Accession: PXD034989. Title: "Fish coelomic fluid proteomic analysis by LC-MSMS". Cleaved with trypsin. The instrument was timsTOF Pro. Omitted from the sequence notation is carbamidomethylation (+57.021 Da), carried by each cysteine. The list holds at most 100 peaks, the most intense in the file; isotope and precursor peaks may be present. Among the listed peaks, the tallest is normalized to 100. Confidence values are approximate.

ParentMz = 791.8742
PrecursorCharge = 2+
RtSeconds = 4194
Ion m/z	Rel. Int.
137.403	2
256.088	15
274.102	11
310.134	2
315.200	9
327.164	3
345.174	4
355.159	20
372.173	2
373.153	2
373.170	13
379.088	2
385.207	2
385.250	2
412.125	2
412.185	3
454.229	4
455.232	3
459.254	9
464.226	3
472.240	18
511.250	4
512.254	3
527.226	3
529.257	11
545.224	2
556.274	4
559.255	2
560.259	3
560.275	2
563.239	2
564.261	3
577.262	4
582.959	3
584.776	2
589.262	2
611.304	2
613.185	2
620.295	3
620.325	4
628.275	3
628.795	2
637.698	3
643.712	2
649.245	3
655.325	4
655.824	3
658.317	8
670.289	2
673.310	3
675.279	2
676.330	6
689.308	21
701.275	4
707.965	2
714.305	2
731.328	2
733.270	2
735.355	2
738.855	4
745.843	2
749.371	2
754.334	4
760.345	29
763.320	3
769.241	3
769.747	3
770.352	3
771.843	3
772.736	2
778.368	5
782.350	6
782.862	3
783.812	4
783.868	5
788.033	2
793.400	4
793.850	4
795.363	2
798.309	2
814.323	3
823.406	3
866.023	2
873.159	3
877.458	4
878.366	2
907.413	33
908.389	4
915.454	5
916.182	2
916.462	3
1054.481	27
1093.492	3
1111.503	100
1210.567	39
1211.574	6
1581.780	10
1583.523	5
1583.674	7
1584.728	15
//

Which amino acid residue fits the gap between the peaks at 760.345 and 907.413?
Subtraction gives 147.068, which matches the residue mass of phenylalanine (F) (147.068).

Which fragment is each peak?
256.088: b3-H2O+, 274.102: b3+, 315.200: y3+, 345.174: a4+, 355.159: b4-H2O+, 373.170: b4+, 385.207: y4-NH3+, 454.229: b5-H2O+, 455.232: b5-H2O+ isotope, 459.254: y5+, 472.240: b5+, 511.250: b6-H2O+, 512.254: b6-H2O+ isotope, 529.257: b6+, 556.274: y6-H2O+, 655.325: y13++, 655.824: y13++ isotope, 658.317: b7-H2O+, 676.330: b7+, 689.308: y7+, 760.345: y8+, 782.862: precursor-H2O++, 823.406: b8+, 907.413: y9+, 1054.481: y10+, 1093.492: y11-H2O+, 1111.503: y11+, 1210.567: y12+, 1211.574: y12+ isotope

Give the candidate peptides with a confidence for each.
{"DASVVGFFADDGSPAK": "99%"}